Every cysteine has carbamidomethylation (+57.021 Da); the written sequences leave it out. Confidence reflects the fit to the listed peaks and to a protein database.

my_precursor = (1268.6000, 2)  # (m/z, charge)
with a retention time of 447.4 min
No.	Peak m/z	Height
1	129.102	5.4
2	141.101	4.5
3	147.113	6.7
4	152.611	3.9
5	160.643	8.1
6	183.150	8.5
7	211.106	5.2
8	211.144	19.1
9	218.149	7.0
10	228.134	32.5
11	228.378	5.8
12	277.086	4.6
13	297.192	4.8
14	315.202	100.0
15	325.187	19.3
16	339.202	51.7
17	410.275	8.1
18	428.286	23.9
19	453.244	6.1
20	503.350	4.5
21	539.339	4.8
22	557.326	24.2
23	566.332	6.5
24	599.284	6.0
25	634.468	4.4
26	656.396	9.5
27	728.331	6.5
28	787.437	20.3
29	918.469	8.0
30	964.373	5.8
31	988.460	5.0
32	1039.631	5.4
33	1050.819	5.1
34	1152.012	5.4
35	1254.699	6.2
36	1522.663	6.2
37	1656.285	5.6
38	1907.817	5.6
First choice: INPLQMEEEEFM[Oxidation]EIMVEIPAK, 65% or INPLQM[Oxidation]EEEEFMEIMVEIPAK, 30%
The fragments leave the site open.
Fragment ions (top candidate): y1-H2O (129.102), y1 (147.113), internal PL-CO (183.150), b2-NH3 (211.106), internal PL (211.144), y2 (218.149), b2 (228.134), internal M[Oxidation]E (277.086), a3 (297.192), y3 (315.202), b3 (325.187), internal PLQ (339.202), y4-H2O (410.275), y4 (428.286), internal NPLQ (453.244), y5 (557.326), b5 (566.332), internal PLQME (599.284), y6 (656.396), internal PLQMEE (728.331), y7 (787.437)

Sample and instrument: Source organism: Homo sapiens. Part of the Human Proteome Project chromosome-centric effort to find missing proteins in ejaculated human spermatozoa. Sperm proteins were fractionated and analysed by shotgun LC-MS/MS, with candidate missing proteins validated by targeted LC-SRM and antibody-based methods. Cleaved with trypsin. Fragmentation | HCD.